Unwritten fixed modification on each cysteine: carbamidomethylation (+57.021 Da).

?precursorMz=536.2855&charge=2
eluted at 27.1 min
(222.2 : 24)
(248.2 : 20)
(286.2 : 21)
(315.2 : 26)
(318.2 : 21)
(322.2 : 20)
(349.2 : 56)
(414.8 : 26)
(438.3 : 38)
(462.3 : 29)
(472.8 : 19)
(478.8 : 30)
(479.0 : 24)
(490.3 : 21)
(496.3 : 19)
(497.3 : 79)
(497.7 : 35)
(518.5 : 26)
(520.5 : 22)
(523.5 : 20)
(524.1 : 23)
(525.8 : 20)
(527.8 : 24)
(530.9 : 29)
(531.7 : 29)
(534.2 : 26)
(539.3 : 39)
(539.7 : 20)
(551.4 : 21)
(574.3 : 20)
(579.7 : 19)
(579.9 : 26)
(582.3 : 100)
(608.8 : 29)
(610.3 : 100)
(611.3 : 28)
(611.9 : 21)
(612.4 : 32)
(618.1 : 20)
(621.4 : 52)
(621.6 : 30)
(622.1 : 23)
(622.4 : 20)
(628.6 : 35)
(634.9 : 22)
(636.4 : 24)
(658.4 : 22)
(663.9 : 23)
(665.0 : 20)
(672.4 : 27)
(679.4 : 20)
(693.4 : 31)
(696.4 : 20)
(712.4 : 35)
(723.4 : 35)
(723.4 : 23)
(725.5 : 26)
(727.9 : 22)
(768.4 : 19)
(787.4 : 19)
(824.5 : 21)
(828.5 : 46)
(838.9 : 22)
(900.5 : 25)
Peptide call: GDLGGPIITTQ (secure)
PTMs: none; Explained intensity: 25%; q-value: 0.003; Protein match: Heterogeneous nuclear ribonucleoprotein K (HNRNPK, P61978); Residues: 381-391; Neutral mass: 1070.556 Da; Termini: one end was not made by the enzyme; Order not fixed by the main ion series: G1-L3, T10-Q11
Annotated peaks:
(222.2 : 24) n/a
(248.2 : 20) y2
(286.2 : 21) b3
(315.2 : 26) a4
(318.2 : 21) n/a
(322.2 : 20) n/a
(349.2 : 56) y3
(414.8 : 26) n/a
(438.3 : 38) n/a
(462.3 : 29) y4
(472.8 : 19) n/a
(478.8 : 30) n/a
(479.0 : 24) n/a
(490.3 : 21) n/a
(496.3 : 19) n/a
(497.3 : 79) b6
(497.7 : 35) n/a
(518.5 : 26) n/a
(520.5 : 22) n/a
(523.5 : 20) n/a
(524.1 : 23) n/a
(525.8 : 20) n/a
(527.8 : 24) n/a
(530.9 : 29) n/a
(531.7 : 29) n/a
(534.2 : 26) n/a
(539.3 : 39) n/a
(539.7 : 20) n/a
(551.4 : 21) n/a
(574.3 : 20) n/a
(579.7 : 19) n/a
(579.9 : 26) n/a
(582.3 : 100) n/a
(608.8 : 29) n/a
(610.3 : 100) b7
(611.3 : 28) b7+i
(611.9 : 21) n/a
(612.4 : 32) n/a
(618.1 : 20) n/a
(621.4 : 52) n/a
(621.6 : 30) n/a
(622.1 : 23) n/a
(622.4 : 20) n/a
(628.6 : 35) n/a
(634.9 : 22) n/a
(636.4 : 24) n/a
(658.4 : 22) n/a
(663.9 : 23) n/a
(665.0 : 20) n/a
(672.4 : 27) y6
(679.4 : 20) n/a
(693.4 : 31) n/a
(696.4 : 20) n/a
(712.4 : 35) n/a
(723.4 : 35) b8
(723.4 : 23) n/a
(725.5 : 26) n/a
(727.9 : 22) n/a
(768.4 : 19) y8-H2O
(787.4 : 19) n/a
(824.5 : 21) b9
(828.5 : 46) n/a
(838.9 : 22) n/a
(900.5 : 25) n/a

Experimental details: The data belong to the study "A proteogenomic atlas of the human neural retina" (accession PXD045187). Sample source (organism): Homo sapiens. Sample conditions: material: neural retina; clinical group: healthy (no visual impairment). Proteins were subjected to digestion with chymotrypsin. Instrument: timsTOF Pro 2. Expect fragment mass errors of up to 0.5 m/z.